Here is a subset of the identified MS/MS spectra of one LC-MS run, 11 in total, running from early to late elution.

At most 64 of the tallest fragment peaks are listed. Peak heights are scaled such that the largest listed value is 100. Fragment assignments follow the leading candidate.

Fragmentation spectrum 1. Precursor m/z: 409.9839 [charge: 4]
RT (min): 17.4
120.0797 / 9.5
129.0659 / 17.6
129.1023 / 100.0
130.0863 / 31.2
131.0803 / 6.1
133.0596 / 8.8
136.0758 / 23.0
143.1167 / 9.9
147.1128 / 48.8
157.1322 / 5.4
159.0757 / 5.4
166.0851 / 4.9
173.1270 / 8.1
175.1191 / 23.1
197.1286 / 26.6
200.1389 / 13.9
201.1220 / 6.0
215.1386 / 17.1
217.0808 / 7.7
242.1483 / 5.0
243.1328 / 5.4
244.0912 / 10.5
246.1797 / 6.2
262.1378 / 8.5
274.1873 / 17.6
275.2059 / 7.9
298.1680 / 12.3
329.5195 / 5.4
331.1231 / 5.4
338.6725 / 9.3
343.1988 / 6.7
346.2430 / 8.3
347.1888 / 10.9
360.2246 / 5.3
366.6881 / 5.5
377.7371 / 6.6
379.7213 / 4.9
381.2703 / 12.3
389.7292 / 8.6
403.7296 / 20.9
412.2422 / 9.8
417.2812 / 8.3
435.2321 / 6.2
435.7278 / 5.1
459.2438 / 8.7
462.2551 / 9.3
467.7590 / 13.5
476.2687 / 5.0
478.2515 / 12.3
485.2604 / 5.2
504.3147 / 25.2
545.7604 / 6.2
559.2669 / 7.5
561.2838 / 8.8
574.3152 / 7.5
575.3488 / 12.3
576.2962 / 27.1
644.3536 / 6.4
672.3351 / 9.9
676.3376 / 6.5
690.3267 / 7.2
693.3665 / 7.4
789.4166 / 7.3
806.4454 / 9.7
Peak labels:
- y1, 147.11
- y2, 275.21
- y3, 346.24
- y4, 417.28
- y5, 504.31
- y6, 575.35
- b6, 693.37
- b6++, 347.19
- b7, 806.45
- b7++, 403.73
- b8++, 467.76
- y1-H2O, 129.10
- y1-NH3, 130.09
- y7-H2O++, 343.20
- b4-H2O, 476.27
- b6-NH3, 676.34
- b6-NH3++, 338.67
- b7-NH3, 789.42
- b8-NH3++, 459.24
Best hit: KLHDQALQQASAAKK, 99%
PTMs: none | Theoretical neutral mass: 1635.9057 Da | Matched intensity: 44%

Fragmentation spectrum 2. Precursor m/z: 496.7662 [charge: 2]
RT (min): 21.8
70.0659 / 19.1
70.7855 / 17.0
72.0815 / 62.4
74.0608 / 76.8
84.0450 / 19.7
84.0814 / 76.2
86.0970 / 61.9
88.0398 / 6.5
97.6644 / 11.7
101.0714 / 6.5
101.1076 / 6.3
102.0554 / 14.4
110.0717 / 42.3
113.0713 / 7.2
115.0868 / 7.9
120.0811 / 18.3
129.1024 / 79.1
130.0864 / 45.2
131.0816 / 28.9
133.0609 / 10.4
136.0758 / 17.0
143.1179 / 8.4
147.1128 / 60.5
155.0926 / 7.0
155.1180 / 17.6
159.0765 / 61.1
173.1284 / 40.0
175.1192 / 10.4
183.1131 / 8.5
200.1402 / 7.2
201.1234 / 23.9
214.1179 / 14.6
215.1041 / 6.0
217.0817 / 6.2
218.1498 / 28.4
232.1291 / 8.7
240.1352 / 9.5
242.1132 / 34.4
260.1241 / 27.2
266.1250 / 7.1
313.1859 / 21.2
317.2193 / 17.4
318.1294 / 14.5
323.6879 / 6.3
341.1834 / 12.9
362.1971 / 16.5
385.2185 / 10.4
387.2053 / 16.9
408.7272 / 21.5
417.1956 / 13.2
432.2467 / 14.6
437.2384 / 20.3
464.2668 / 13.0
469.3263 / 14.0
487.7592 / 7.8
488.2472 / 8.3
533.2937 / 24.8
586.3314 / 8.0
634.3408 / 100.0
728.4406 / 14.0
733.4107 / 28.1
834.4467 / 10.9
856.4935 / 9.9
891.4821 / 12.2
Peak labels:
- y1, 147.11
- y2, 218.15
- y3, 317.22
- y4, 432.25
- y5, 533.29
- y6, 634.34
- y7, 733.41
- y9, 891.48
- b2, 159.08
- b3, 260.12
- y1-H2O, 129.10
- y1-NH3, 130.09
- y2-H2O, 200.14
- y2-NH3, 201.12
- y8-H2O++, 408.73
- y9-H2O++, 437.24
- b3-H2O, 242.11
- b4-H2O, 341.18
- a1, 74.06
- a2, 131.08
- a3, 232.13
- prec-H2O++, 487.76
- int DV, 215.10
- int TD, 217.08
- int TTD, 318.13
- int VTTD, 417.20
- imm V, 72.08
- imm K-NH3, 84.08
- imm D, 88.04
- imm K, 101.11
Best hit: TGTVTTDVAK, 99%
PTMs: none | Theoretical neutral mass: 991.5186 Da | Matched intensity: 64%

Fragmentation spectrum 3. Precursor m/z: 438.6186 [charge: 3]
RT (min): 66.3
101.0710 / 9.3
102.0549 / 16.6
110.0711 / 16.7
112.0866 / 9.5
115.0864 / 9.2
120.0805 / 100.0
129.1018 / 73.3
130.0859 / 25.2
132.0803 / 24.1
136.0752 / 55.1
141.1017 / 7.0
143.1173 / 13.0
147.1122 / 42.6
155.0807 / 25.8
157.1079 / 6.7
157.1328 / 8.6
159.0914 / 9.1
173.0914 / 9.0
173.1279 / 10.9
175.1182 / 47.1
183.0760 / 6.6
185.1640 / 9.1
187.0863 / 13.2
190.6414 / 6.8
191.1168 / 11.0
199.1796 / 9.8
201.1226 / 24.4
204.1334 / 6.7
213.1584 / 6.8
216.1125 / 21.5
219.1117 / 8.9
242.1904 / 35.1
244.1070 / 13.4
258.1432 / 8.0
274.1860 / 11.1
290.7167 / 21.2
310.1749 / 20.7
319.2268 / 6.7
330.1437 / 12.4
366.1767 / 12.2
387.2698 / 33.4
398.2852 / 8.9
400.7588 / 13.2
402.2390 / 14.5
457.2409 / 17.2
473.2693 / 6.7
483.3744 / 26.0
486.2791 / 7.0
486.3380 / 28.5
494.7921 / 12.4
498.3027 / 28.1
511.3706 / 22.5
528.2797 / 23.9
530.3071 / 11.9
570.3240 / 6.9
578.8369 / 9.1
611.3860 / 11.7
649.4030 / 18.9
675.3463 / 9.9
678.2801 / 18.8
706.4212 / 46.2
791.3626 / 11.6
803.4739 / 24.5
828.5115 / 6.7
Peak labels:
- y1, 175.12
- y2, 274.19
- y3, 387.27
- y4, 486.34
- y5, 649.40
- y6, 706.42
- y7, 803.47
- y7++, 402.24
- b3, 398.29
- b4, 511.37
- b7, 828.51
- y1-H2O, 157.11
- b3-H2O++, 190.64
- a4, 483.37
- imm R-NH3, 112.09
- imm Y, 136.08
Best hit: RKLLPGYVLVR, 99%
PTMs: none | Theoretical neutral mass: 1312.8343 Da | Matched intensity: 30%

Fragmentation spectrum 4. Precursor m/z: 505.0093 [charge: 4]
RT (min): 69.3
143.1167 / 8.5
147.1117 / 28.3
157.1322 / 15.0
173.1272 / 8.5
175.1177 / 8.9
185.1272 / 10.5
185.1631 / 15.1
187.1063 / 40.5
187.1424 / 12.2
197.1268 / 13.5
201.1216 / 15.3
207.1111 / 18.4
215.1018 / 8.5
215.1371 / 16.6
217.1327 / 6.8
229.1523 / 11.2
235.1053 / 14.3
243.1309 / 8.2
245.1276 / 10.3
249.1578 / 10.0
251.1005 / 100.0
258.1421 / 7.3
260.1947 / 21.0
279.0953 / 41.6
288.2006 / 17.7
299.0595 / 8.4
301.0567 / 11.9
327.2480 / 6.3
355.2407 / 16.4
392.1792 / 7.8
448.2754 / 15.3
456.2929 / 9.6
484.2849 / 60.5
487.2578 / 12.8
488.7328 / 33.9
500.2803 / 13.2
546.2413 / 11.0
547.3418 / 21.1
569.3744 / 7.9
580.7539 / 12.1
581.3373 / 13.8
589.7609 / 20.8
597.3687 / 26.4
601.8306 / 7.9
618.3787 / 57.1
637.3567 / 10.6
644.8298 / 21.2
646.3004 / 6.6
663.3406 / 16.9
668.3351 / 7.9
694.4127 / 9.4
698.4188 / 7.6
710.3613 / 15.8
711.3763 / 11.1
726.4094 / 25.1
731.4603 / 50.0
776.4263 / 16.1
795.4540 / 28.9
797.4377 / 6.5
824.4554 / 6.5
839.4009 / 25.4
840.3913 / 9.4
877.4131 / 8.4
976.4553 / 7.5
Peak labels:
- y1, 147.11
- y5, 710.36
- y6, 839.40
- y7, 976.46
- y7++, 488.73
- y8++, 546.24
- y9++, 589.76
- y10++, 646.30
- b3, 355.24
- b4, 484.28
- b5, 597.37
- b6, 726.41
- y3-NH3++, 217.13
- y9-H2O++, 580.75
- a3, 327.25
- a5, 569.37
Best hit: RVVELEISDHEMERFK, 99%
PTMs: none | Theoretical neutral mass: 2016.0099 Da | Matched intensity: 27%

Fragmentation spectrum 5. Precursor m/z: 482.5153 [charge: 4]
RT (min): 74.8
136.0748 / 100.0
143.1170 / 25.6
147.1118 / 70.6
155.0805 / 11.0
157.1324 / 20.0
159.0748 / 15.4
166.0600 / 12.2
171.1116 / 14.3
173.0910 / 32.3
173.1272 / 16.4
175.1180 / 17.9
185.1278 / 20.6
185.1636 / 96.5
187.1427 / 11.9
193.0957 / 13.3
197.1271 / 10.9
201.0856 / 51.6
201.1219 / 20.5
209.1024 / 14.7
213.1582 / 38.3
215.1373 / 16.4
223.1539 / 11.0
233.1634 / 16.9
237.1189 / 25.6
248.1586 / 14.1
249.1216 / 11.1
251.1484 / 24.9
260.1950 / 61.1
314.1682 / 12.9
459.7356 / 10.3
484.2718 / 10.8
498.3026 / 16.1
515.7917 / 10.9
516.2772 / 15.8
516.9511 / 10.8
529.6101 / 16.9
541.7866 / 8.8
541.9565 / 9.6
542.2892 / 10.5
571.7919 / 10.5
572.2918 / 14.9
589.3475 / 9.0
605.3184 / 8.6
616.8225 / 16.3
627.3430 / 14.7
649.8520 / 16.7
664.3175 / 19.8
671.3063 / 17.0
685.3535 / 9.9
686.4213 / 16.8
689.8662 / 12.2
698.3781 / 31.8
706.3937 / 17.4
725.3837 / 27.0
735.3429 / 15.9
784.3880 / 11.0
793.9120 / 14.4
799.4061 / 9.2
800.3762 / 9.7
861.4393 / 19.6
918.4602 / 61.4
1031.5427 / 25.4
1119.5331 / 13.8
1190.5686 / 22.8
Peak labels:
- y1, 147.11
- y2, 260.20
- y13++, 689.87
- y14++, 725.38
- y15++, 793.91
- y15+++, 529.61
- b11-NH3++, 515.79
Best hit: AGIVHATIGRASFAEADLK, 90%
PTMs: none | Theoretical neutral mass: 1926.0323 Da | Matched intensity: 15%

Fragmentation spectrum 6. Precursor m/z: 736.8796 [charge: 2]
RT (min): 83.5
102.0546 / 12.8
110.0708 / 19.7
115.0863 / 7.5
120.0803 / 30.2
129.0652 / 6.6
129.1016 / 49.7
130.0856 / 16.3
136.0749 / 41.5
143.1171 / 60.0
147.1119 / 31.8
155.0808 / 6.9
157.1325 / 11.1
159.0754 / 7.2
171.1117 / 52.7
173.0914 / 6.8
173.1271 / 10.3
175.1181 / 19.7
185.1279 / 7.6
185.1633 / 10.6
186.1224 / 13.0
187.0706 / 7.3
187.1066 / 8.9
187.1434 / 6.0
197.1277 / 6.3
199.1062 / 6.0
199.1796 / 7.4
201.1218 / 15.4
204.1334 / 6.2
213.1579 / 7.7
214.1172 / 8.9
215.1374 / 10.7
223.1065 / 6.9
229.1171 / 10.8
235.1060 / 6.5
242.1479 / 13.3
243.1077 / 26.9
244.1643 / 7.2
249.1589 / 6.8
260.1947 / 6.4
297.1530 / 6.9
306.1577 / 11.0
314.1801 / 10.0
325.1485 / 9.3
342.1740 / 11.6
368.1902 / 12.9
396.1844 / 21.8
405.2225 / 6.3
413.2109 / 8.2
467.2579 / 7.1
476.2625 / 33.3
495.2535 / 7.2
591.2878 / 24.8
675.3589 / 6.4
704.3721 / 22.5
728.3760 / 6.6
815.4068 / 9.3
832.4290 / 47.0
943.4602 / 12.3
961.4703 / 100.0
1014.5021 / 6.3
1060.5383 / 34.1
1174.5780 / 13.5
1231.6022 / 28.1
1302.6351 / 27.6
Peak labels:
- y1, 175.12
- y2, 306.16
- y3, 405.22
- y4, 476.26
- y5, 591.29
- y6, 704.37
- y7, 832.43
- y8, 961.47
- y9, 1060.54
- y10, 1174.58
- y11, 1231.60
- y12, 1302.64
- b2, 171.11
- b3, 242.15
- b5, 413.21
- y7-NH3, 815.41
- y8-H2O, 943.46
- b5-NH3, 396.18
- b6-NH3, 495.25
- a2, 143.12
- int AG, 129.07
- int DA-CO, 159.08
- int NV-CO, 186.12
- int DA, 187.07
- int VE-CO, 201.12
- int NV, 214.12
- int VE, 229.12
- int AGN, 243.11
- int VAGN, 342.17
- imm E, 102.05
Best hit: AVAGNVEQLDAVMR, 99%
PTMs: none | Theoretical neutral mass: 1471.7453 Da | Matched intensity: 62%

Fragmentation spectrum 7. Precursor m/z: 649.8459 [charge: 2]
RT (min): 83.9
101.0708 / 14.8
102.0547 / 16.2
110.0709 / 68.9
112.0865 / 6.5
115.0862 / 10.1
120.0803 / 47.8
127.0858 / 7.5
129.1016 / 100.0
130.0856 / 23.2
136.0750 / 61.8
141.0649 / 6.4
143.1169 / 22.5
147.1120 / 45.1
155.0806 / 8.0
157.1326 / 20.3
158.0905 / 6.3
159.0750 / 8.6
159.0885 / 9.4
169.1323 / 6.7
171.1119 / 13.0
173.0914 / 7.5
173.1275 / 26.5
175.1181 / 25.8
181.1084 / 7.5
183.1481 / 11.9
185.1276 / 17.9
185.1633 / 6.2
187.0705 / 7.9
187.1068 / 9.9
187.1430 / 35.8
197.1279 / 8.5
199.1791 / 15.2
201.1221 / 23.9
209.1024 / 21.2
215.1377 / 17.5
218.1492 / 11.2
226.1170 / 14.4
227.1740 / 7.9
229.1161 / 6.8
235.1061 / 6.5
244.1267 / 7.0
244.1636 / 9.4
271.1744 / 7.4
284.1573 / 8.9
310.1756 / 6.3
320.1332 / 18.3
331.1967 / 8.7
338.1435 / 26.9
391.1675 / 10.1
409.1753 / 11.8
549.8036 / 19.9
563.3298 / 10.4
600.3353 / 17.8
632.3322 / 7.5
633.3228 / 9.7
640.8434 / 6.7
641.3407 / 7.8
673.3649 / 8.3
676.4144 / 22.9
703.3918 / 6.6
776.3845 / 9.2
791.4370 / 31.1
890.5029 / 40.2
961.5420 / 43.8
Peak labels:
- y1, 175.12
- y5, 563.33
- y6, 676.41
- y7, 791.44
- y8, 890.50
- y9, 961.54
- y10++, 549.80
- b3, 338.14
- b4, 409.18
- y1-NH3, 158.09
- b3-H2O, 320.13
- b4-H2O, 391.17
- a1, 102.05
- a2, 173.09
- prec-H2O++, 640.84
- imm H, 110.07
- imm R-NH3, 112.09
- imm F, 120.08
- prec-H2O++ iso1, 641.34
Best hit: EAHAVDIALFGR, 99%
PTMs: none | Theoretical neutral mass: 1297.6779 Da | Matched intensity: 37%

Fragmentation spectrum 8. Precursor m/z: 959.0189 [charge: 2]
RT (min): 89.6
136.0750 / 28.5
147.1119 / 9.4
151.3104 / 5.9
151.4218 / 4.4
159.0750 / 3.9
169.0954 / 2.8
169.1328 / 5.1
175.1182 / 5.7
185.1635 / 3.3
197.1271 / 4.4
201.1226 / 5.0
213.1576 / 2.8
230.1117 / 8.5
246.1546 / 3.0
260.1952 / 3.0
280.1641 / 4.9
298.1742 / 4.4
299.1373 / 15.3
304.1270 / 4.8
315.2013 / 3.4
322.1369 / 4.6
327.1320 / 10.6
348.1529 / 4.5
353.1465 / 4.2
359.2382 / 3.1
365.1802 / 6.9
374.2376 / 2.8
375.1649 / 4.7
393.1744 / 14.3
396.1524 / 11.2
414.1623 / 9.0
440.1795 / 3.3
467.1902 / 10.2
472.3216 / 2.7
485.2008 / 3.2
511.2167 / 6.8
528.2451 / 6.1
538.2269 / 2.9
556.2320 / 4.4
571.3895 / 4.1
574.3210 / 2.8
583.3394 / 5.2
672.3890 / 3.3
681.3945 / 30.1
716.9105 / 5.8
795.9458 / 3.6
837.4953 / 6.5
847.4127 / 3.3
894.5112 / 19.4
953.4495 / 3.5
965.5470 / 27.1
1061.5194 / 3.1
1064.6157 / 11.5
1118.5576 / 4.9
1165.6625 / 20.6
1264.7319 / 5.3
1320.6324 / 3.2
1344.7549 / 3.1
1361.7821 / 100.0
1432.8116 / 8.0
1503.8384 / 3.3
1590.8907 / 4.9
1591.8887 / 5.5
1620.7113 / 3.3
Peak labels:
- y1, 175.12
- y2, 246.15
- y3, 359.24
- y4, 472.32
- y5, 571.39
- y7, 837.50
- y8, 894.51
- y9, 965.55
- y10, 1064.62
- y11, 1165.66
- y11++, 583.34
- y12, 1264.73
- y13, 1361.78
- y13++, 681.39
- y14, 1432.81
- y14++, 716.91
- y16, 1590.89
- y16++, 795.95
- b2, 327.13
- b3, 414.16
- b4, 485.20
- b5, 556.23
- y13-NH3, 1344.75
- y13-H2O++, 672.39
- b3-H2O, 396.15
- b4-H2O, 467.19
- b5-H2O, 538.23
- a2, 299.14
- a5, 528.25
- int SA, 159.08
- int AP, 169.10
- int PV-CO, 169.13
- int VL-CO, 185.16
- int PV, 197.13
- int VT, 201.12
- int VL, 213.16
- int SAA, 230.11
- int PVT-H2O, 280.16
- int PVT, 298.17
- int YSA-H2O, 304.13
- int YSA, 322.14
- int YSAA, 393.17
- imm Y, 136.08
- y16 iso1, 1591.89
Best hit: YYSAAPVTVAGHEVLLAR, 99%
PTMs: none | Theoretical neutral mass: 1916.0156 Da | Matched intensity: 84%

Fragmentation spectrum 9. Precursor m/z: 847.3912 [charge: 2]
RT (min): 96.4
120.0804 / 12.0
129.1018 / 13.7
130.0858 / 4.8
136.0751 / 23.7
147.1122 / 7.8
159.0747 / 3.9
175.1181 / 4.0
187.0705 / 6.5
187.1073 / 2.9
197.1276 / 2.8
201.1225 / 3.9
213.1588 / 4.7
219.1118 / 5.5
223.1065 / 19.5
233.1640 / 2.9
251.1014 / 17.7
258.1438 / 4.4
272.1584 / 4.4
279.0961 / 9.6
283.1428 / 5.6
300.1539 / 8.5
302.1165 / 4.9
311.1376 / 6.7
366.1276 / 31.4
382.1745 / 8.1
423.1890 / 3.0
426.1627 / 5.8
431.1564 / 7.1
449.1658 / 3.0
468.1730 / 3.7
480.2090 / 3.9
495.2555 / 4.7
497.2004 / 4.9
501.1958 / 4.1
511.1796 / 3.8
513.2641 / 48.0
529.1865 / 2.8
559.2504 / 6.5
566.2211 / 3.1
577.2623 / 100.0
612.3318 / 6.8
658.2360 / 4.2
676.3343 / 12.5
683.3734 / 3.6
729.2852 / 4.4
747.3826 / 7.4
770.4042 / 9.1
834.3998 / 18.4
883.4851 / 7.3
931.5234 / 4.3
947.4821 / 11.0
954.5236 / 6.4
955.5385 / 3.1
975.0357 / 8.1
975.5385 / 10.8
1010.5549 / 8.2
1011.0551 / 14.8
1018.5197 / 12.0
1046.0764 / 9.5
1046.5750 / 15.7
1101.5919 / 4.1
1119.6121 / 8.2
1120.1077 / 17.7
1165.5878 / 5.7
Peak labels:
- y1, 147.11
- y3, 423.19
- y4, 480.21
- y5, 577.26
- y6, 676.33
- y8, 834.40
- y9, 947.48
- y10, 1018.52
- y11, 1165.59
- b2, 251.10
- b3, 366.13
- b4, 529.19
- y1-H2O, 129.10
- y1-NH3, 130.09
- y2-H2O, 258.14
- y5-CH4SO, 513.26
- y5-H2O, 559.25
- y6-CH4SO, 612.33
- y7-CH4SO, 683.37
- y8-CH4SO, 770.40
- y9-CH4SO, 883.49
- y10-CH4SO, 954.52
- y11-CH4SO, 1101.59
- b4-H2O, 511.18
- b6-H2O, 729.29
- a2, 223.11
- a4, 501.20
- int SA, 159.07
- int VP, 197.13
- int LS, 201.12
- int FA, 219.11
- int ALS, 272.16
- int YD, 279.10
- int YF-CO, 283.14
- int PGM[+15.9949], 302.12
- int YF, 311.14
- int YFA, 382.17
- int DYF, 426.16
- int PGM[+15.9949]E, 431.16
- int YFAL, 495.26
- int DYFA, 497.20
- imm F, 120.08
- imm Y, 136.08
Best hit: SYDYFALSAVPGM[+15.9949]EK, 99%
PTMs: oxidation on M13 | Theoretical neutral mass: 1692.7705 Da | Matched intensity: 76%

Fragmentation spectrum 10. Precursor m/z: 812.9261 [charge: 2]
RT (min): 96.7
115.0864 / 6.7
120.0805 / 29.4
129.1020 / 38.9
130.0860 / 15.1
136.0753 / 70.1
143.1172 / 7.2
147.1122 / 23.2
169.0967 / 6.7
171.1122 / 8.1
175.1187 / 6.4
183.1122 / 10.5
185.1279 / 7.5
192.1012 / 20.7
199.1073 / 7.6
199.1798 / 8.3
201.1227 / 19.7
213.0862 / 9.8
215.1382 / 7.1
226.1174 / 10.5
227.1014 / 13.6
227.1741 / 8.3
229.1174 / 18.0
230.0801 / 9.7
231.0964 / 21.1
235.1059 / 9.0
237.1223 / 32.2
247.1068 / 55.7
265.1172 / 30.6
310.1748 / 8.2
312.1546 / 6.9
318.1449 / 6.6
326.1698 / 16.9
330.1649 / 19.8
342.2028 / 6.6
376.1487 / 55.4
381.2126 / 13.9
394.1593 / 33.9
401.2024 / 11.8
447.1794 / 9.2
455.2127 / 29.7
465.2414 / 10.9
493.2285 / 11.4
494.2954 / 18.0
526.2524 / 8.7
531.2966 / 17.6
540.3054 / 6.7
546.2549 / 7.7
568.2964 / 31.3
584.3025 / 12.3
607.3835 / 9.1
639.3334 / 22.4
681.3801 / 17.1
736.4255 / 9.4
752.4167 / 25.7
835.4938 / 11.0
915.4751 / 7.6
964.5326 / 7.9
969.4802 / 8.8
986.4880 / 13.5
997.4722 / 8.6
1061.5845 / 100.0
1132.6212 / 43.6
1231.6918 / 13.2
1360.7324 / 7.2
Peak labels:
- y1, 147.11
- y2, 310.17
- y3, 381.21
- y4, 494.30
- y5, 607.38
- y6, 736.43
- y7, 835.49
- y8, 964.53
- y9, 1061.58
- y9++, 531.30
- y10, 1132.62
- y11, 1231.69
- y12, 1360.73
- b2, 265.12
- b3, 394.16
- b4, 493.23
- y1-H2O, 129.10
- y1-NH3, 130.09
- b2-H2O, 247.11
- b3-H2O, 376.15
- b5-H2O, 546.25
- a2, 237.12
- int VA-CO, 143.12
- int AP, 169.10
- int VA, 171.11
- int IA, 185.13
- int PE-CO, 199.11
- int II-CO, 199.18
- int EV-CO, 201.12
- int TE-H2O, 213.09
- int PE, 227.10
- int II, 227.17
- int EV, 229.12
- int TE, 231.10
- int AY, 235.11
- int TEV-H2O, 312.15
- int PEV, 326.17
- int TEV, 330.16
- int VEI, 342.20
- int TEVA, 401.20
- int PEVE, 455.21
- int PEVEI, 568.30
- int PEVEII, 681.38
- imm Y, 136.08
Best hit: YTEVAPEVEIIAYK, 99%
PTMs: none | Theoretical neutral mass: 1623.8396 Da | Matched intensity: 79%

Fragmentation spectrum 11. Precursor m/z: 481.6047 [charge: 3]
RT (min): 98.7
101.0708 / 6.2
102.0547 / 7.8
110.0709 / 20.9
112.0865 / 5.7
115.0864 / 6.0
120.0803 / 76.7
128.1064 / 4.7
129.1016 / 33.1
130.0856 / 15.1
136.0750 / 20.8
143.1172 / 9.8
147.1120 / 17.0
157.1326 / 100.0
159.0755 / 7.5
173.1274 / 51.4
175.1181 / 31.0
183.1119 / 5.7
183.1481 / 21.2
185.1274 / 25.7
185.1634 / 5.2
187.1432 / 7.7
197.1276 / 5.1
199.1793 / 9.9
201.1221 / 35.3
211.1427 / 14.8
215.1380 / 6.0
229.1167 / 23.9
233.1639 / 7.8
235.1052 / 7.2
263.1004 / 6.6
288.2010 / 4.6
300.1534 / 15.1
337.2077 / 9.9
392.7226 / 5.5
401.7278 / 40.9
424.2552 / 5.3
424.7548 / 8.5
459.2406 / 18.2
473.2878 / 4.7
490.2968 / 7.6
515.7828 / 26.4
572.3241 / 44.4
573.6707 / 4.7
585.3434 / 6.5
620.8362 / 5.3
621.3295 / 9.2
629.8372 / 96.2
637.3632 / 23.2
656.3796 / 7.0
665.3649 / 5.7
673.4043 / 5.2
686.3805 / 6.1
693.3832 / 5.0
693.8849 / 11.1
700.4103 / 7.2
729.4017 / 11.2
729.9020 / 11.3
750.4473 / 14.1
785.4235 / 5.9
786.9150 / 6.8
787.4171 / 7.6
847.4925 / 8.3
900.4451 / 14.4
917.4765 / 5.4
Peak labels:
- y1, 175.12
- y2, 288.20
- y6, 673.40
- y6++, 337.21
- y7++, 401.73
- y8, 917.48
- y8++, 459.24
- y9++, 515.78
- y10++, 572.32
- y11++, 629.84
- y12++, 686.38
- b2, 185.13
- b3, 300.15
- y5-NH3, 585.34
- y6-NH3, 656.38
- y7-NH3, 785.42
- y7-H2O++, 392.72
- y8-NH3, 900.45
- y11-H2O++, 620.84
- y11-NH3++, 621.33
- a2, 157.13
- int AS, 159.08
- int ID-CO, 201.12
- int ID, 229.12
- imm E, 102.05
- imm R-NH3, 112.09
Best hit: AIDLIDEAASRLR, 99%
PTMs: none | Theoretical neutral mass: 1441.7889 Da | Matched intensity: 53%

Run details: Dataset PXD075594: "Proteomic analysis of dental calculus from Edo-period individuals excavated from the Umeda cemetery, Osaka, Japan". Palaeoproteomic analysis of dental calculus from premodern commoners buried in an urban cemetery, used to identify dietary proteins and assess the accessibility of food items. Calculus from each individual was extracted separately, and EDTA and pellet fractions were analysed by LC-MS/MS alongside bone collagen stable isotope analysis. Calculus (<10 mg) decalcified with EDTA (Tryps-IN protocol); EDTA supernatant and washed pellet fractions digested with trypsin and Lys-C, C18 StageTip cleanup; LC-MS/MS on Orbitrap Q Exactive Plus. Experimental condition: organism: Homo sapiens; material: dental calculus (archaeological). Digestion of the proteins employed trypsin. Mass spectrometer Q Exactive Plus, fragmentation HCD.